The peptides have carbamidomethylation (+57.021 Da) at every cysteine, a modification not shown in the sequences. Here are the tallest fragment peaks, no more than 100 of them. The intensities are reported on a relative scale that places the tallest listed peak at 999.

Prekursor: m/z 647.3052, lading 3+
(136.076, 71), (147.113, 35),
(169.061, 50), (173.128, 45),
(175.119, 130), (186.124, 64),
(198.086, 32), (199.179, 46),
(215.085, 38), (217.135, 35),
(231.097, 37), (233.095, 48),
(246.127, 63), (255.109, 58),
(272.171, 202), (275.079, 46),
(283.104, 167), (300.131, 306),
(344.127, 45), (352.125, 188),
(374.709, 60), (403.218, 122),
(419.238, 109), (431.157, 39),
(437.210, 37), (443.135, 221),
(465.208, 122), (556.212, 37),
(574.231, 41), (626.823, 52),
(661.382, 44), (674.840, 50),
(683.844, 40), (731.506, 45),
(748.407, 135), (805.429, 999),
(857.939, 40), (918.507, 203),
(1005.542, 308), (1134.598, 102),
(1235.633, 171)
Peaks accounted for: 805.429 = y6, 1005.542 = y8, 443.135 = b5-H2O, 918.507 = y7, 272.171 = y2, 1235.633 = y10, 283.104 = b4-H2O, 748.407 = y5, 175.119 = y1, 403.218 = y6++, 419.238 = y3, 1134.598 = y9, 374.709 = y5++, 169.061 = b2-H2O, 674.840 = y11-H2O++, 233.095 = internal MT, 275.079 = internal GGC, 661.382 = y4, 574.231 = b6, 683.844 = y11++, 215.085 = internal MT-H2O, 231.097 = internal TE, 556.212 = b6-H2O
Interpretation: EGGGCIMTESIGSK(gg)FPR
Reliability: firm, 99%
Share of listed intensity explained: 72%
Neutral mass: 1938.894 Da

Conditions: The sample originates from Mus musculus. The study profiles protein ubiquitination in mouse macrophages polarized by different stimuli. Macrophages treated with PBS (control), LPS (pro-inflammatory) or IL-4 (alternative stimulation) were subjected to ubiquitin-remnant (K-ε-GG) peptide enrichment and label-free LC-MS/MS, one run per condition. Proteolytic enzyme: trypsin. Recorded with HCD fragmentation (instrument: Q Exactive).